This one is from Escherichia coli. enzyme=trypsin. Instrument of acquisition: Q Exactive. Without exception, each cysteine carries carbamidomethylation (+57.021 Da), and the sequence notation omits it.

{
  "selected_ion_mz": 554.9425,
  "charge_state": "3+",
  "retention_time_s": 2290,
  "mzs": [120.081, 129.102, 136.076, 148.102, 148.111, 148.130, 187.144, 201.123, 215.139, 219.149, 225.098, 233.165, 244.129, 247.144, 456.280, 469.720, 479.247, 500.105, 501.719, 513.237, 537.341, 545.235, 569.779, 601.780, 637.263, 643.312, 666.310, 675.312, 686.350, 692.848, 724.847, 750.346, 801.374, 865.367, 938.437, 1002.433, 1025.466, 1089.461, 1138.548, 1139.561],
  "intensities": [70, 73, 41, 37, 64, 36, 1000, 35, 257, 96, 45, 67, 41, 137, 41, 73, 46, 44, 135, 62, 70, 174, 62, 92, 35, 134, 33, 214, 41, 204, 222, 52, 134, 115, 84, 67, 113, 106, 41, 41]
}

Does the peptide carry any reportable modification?
Yes, modified as follows: oxidation on M13.

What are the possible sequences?
TIVFISHDLDEAM[Oxidation]R, near certain

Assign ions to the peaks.
imm F 120.081, a2+ 187.144, internal-IS 201.123, b2+ 215.139, internal-VF-CO 219.149, internal-SH 225.098, internal-VF 247.144, y8-CH4SO++ 469.720, y8++ 501.719, y9-CH4SO++ 513.237, y9++ 545.235, y10-CH4SO++ 569.779, y10++ 601.780, y5+ 637.263, y11-CH4SO++ 643.312, y11-H2O++ 666.310, y11++ 675.312, y6-CH4SO+ 686.350, y12-CH4SO++ 692.848, y12++ 724.847, y6+ 750.346, y7-CH4SO+ 801.374, y7+ 865.367, y8-CH4SO+ 938.437, y8+ 1002.433, y9-CH4SO+ 1025.466, y9+ 1089.461, y10-CH4SO+ 1138.548, y10-CH4SO+ isotope 1139.561

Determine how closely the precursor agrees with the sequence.
Expected m/z 554.9434; deviation -1.6 ppm.